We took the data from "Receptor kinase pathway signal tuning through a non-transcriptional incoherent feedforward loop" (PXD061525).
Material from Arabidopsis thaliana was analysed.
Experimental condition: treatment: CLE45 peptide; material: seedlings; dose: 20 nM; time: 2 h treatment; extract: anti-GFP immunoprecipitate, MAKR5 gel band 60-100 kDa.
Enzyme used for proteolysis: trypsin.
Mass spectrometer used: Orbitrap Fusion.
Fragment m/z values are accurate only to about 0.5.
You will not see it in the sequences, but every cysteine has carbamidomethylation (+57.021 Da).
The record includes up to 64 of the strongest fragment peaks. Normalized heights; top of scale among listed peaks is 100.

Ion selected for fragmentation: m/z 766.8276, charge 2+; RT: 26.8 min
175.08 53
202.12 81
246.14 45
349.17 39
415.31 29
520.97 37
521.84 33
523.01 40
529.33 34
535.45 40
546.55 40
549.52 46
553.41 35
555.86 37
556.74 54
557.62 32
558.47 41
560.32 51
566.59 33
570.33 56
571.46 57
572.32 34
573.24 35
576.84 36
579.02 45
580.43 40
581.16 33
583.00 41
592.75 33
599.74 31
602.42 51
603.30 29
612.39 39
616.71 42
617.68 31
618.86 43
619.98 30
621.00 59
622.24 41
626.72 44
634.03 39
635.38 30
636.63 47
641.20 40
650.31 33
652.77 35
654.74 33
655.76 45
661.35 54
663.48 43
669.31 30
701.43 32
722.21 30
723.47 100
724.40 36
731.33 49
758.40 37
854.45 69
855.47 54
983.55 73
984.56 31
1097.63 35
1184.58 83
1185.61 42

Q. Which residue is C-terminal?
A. Arginine, symbol R.

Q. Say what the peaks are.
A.
y1 +R: 175.08
y2 +A: 246.14
y5 +NTV: 560.32
y7 +MY: 854.45
y8 +E: 983.55
y9 +N: 1097.63
y9^2+: 549.52
y10 +S: 1184.58
b3 +SGG: 202.12
b4 +M[+15.9949]: 349.17
y6 or y13^2+: 723.47
y8 M+1: 984.56
y10 M+1: 1185.61

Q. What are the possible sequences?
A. SGGM[+15.9949]SNEMYNTVAR
Conf.: very strong, 99%

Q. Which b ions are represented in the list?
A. b3 and b4.

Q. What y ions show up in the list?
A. y1, y2, y5, y7, y8, y9 and y10.